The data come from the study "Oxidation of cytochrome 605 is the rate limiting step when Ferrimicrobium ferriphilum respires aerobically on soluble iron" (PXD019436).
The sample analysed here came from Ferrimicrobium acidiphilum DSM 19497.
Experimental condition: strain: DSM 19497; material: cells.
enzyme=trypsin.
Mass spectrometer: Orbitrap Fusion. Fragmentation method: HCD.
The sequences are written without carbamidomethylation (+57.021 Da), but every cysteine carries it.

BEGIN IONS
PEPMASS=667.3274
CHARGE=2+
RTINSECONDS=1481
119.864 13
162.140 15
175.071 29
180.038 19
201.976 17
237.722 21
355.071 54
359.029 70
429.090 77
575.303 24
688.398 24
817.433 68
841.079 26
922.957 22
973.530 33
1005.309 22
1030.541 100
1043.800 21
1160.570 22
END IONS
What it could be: {"SSEGGVEIEEVAK": "very high"}
Formula: C55H92N14O24
Matched intensity: 41%
Bonds covered: 6 of 12
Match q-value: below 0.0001
Specificity: one end was not made by the enzyme
Residues whose order the peaks leave open: G5-V6, E9-K13
Explained peaks: {"y10": 1030.541, "y7": 817.433, "y9": 973.530, "b2": 175.071, "y6": 688.398, "y5": 575.303}